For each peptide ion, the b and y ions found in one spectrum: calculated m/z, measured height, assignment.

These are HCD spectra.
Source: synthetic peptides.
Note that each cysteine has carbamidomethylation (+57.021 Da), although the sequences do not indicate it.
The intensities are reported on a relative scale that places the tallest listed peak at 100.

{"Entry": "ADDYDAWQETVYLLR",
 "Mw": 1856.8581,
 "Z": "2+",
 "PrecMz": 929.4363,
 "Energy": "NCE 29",
 "peaks": [[175.119, 21, "y(1)"], [187.071, 13, "b(2)"], [288.203, 22, "y(2)"], [302.098, 58, "b(3)"], [401.287, 27, "y(3)"], [465.162, 17, "b(4)"], [511.287, 1, "y(8)^2"], [564.350, 51, "y(4)"], [580.189, 31, "b(5)"], [604.327, 2, "y(9)^2"], [639.846, 1, "y(10)^2"], [651.226, 35, "b(6)"], [663.419, 17, "y(5)"], [764.466, 36, "y(6)"], [778.891, 1, "y(12)^2"], [837.305, 17, "b(7)"], [893.509, 58, "y(7)"], [965.364, 5, "b(8)"], [1021.568, 100, "y(8)"], [1094.406, 4, "b(9)"], [1195.454, 1, "b(10)"], [1207.647, 84, "y(9)"], [1278.684, 38, "y(10)"], [1294.522, 1, "b(11)"], [1393.711, 34, "y(11)"], [1457.586, 1, "b(12)"], [1556.774, 2, "y(12)"], [1671.801, 1, "y(13)"]]}

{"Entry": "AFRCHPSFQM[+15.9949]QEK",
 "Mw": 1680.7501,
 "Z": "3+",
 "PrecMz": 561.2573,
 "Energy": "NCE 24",
 "peaks": [[147.113, 9, "y(1)"], [276.155, 3, "y(2)"], [336.655, 15, "b(5)^2"], [385.182, 5, "b(6)^2"], [428.698, 16, "b(7)^2"], [505.734, 100, "y(8)^2"], [566.261, 5, "b(9)^2"], [639.779, 3, "b(10)^2"], [672.303, 70, "b(5)"], [679.308, 3, "y(5)"], [703.808, 4, "b(11)^2"], [768.330, 7, "b(12)^2"], [826.376, 10, "y(6)"], [913.408, 9, "y(7)"], [1010.461, 6, "y(8)"]]}

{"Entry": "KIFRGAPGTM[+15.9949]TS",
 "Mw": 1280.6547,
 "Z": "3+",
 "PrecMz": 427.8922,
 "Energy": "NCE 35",
 "peaks": [[106.050, 94, "y(1)"], [207.098, 92, "y(2)"], [242.186, 9, "b(2)"], [273.182, 2, "b(4)^2"], [337.211, 19, "b(6)^2"], [354.133, 2, "y(3)"], [385.737, 10, "b(7)^2"], [414.248, 37, "b(8)^2"], [464.772, 100, "b(9)^2"], [538.289, 20, "b(10)^2"], [588.813, 3, "b(11)^2"], [602.377, 2, "b(5)"], [673.414, 30, "b(6)"], [827.489, 15, "b(8)"], [928.536, 11, "b(9)"]]}